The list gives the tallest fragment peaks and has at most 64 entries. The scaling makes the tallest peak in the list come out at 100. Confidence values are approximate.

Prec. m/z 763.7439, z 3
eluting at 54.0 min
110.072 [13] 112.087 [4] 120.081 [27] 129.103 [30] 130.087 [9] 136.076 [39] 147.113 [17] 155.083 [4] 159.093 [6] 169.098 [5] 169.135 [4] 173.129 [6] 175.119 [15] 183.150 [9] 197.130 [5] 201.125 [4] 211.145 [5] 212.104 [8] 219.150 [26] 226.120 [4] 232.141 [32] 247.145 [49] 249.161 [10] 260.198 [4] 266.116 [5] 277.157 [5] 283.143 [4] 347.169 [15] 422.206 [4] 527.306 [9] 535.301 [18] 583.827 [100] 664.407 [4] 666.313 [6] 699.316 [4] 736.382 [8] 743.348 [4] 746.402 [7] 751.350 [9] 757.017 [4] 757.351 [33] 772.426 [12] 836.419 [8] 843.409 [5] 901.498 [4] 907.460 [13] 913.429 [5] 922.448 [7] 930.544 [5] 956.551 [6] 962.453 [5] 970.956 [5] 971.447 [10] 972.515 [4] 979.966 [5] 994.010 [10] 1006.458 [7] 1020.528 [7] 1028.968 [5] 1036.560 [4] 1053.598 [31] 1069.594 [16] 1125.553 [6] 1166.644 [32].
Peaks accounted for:
  129.103 y1-H2O
  130.087 y1-NH3
  136.076 imm(Y)
  147.113 y1
  212.104 b2
  266.116 b3-NH3
  283.143 b3
  527.306 y9 2+
  664.407 int. PPIKLD
  746.402 y6
  757.351 b7-NH3
  843.409 b8-H2O
  956.551 y8
  1006.458 b9-H2O
  1036.560 y9-NH3
  1053.598 y9
Proposed sequence: NPASYQISYLVPPIKLDENK
Match confidence: 90%
Chemical formula: C105H165N25O32
Matched intensity: 28%
Observed mass: 2288.210 Da
Stretches of unproven order: N1-P2, S4-V11, P13-I14, K15-N19

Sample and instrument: Digestion of the proteins employed trypsin. The fragments were produced by HCD.